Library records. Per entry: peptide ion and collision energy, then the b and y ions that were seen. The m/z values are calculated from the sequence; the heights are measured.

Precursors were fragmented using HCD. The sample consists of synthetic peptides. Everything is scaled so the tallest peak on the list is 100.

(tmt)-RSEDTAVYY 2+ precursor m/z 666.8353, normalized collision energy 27
1151.589/10 <b8>
988.526/90 <b7>
889.458/38 <b6>
717.373/14 <b4>
576.298/81 <b8^2>
494.767/100 <b7^2>
445.232/48 <b6^2>
409.714/5 <b5^2>
359.190/24 <b4^2>
345.145/48 <y2>
182.081/14 <y1>

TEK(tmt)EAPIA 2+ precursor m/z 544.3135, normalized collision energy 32
857.529/3 <y6>
788.435/100 <b5>
717.398/32 <b4>
588.355/9 <b3>
499.790/7 <b7^2>
443.248/32 <b6^2>
394.721/9 <b5^2>
371.229/4 <y4>
359.203/4 <b4^2>
300.192/75 <y3>
231.098/7 <b2>
203.139/5 <y2>

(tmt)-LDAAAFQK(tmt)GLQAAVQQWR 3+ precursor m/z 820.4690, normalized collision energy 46
1156.622/12 <y10>
1099.601/3 <y9>
986.517/6 <y8>
946.520/8 <b7>
872.512/4 <b13^2>
858.458/10 <y7>
836.993/6 <b12^2>
818.461/14 <b6>
801.474/13 <b11^2>
787.421/7 <y6>
757.444/2 <y11^2>
737.445/8 <b10^2>
716.384/5 <y5>
680.903/13 <b9^2>
671.393/41 <b5>
652.392/9 <b8^2>
617.315/8 <y4>
600.355/47 <b4>
529.318/40 <b3>
489.257/8 <y3>
458.281/100 <b2>
361.198/13 <y2>
343.254/33 <b1>
175.119/42 <y1>

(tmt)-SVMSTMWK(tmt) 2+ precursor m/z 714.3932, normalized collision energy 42
1111.584/2 <y7>
1052.511/3 <b7>
1012.516/11 <y6>
881.475/13 <y5>
866.431/17 <b6>
794.443/11 <y4>
735.391/45 <b5>
693.396/20 <y3>
634.343/37 <b4>
562.355/52 <y2>
547.311/41 <b3>
416.271/69 <b2>
376.276/86 <y1>
317.202/100 <b1>

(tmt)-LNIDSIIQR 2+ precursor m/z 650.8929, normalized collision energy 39
1126.667/9 <b8>
998.608/12 <b7>
958.532/23 <y8>
885.524/34 <b6>
844.489/7 <y7>
772.440/47 <b5>
731.405/12 <y6>
685.408/61 <b4>
616.378/100 <y5>
570.381/14 <b3>
529.346/4 <y4>
457.297/32 <b2>
416.262/9 <y3>
343.254/42 <b1>
303.178/14 <y2>
175.119/89 <y1>

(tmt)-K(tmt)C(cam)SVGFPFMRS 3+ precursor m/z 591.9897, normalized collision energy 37
1187.534/9 <y10>
1137.649/4 <b6>
1027.503/7 <y9>
990.581/4 <b5>
940.471/7 <y8>
841.403/19 <y7>
784.381/4 <y6>
756.909/7 <b9^2>
747.459/2 <b2>
691.389/26 <b8^2>
637.313/25 <y5>
617.855/12 <b7^2>
587.428/4 <b1>
569.328/100 <b6^2>
540.260/4 <y4>
495.794/62 <b5^2>
467.283/13 <b4^2>
417.749/30 <b3^2>
393.191/5 <y3>
374.233/10 <b2^2>
319.160/4 <y5^2>
294.218/10 <b1^2>
262.151/5 <y2>
106.050/3 <y1>

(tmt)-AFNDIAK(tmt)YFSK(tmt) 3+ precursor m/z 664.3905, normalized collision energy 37
1201.734/11 <y6>
1130.697/9 <y5>
861.467/20 <b6>
845.982/46 <y10^2>
808.448/12 <b10^2>
790.430/23 <b5>
773.440/56 <y4>
772.448/21 <y9^2>
764.932/19 <b9^2>
715.426/11 <y8^2>
691.398/34 <b8^2>
677.346/98 <b4>
657.913/100 <y7^2>
610.376/62 <y3>
609.866/49 <b7^2>
601.371/29 <y6^2>
565.852/25 <y5^2>
562.319/12 <b3>
463.308/31 <y2>
448.276/16 <b2>
376.276/38 <y1>
301.207/39 <b1>

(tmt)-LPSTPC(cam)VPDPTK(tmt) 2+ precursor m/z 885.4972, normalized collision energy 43
1142.608/1 <y8>
885.470/4 <b6>
786.456/13 <y5>
689.403/2 <y4>
628.387/8 <b4>
574.376/100 <y3>
527.339/10 <b3>
477.323/14 <y2>
440.307/4 <b2>
376.276/38 <y1>
343.254/58 <b1>

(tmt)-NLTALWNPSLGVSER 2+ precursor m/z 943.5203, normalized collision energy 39
1429.743/18 <y13>
1328.696/14 <y12>
1257.659/16 <y11>
1144.575/30 <y10>
1042.588/28 <b7>
958.495/27 <y9>
928.545/18 <b6>
844.452/54 <y8>
742.466/69 <b5>
660.367/7 <y6>
629.382/77 <b4>
558.345/50 <b3>
547.283/25 <y5>
457.297/53 <b2>
391.194/9 <y3>
344.213/100 <b1>
304.162/6 <y2>
175.119/79 <y1>

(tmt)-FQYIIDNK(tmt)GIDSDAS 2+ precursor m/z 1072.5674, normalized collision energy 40
1363.690/3 <y11>
1250.606/3 <y10>
1135.579/10 <y9>
1123.599/5 <b7>
1021.536/5 <y8>
1009.556/24 <b6>
984.528/5 <b13^2>
894.529/11 <b5>
883.498/8 <b11^2>
825.985/3 <b10^2>
781.445/41 <b4>
769.443/7 <b9^2>
740.932/5 <b8^2>
668.361/74 <b3>
505.297/100 <b2>
377.239/75 <b1>

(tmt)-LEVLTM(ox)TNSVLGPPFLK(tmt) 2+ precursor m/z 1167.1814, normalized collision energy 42
1300.783/2 <y10>
1234.655/2 <b9>
1186.740/1 <y9>
1099.708/3 <y8>
1033.580/1 <b7>
1000.639/10 <y7>
932.532/2 <b6>
887.555/31 <y6>
830.534/40 <y5>
785.497/21 <b5>
733.481/18 <y4>
684.449/35 <b4>
636.428/6 <y3>
571.365/57 <b3>
489.360/23 <y2>
472.297/100 <b2>
376.276/45 <y1>
343.254/28 <b1>

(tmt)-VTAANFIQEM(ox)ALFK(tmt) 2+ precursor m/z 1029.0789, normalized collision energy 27
946.556/100 <b7>
833.472/50 <b6>
686.403/50 <b5>
572.361/50 <b4>
523.344/100 <y2>
501.323/50 <b3>
376.276/100 <y1>
329.239/100 <b1>

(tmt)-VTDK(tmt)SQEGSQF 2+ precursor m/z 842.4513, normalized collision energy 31
1390.758/7 <b9>
1355.664/34 <y10>
1303.726/4 <b8>
1254.616/9 <y9>
1246.704/5 <b7>
1139.589/50 <y8>
1117.662/7 <b6>
989.603/5 <b5>
902.571/6 <b4>
759.912/100 <b10^2>
695.883/41 <b9^2>
652.367/29 <b8^2>
623.856/65 <b7^2>
559.335/20 <b6^2>
545.313/55 <b3>
495.305/7 <b5^2>
430.286/7 <b2>
329.239/21 <b1>
294.145/4 <y2>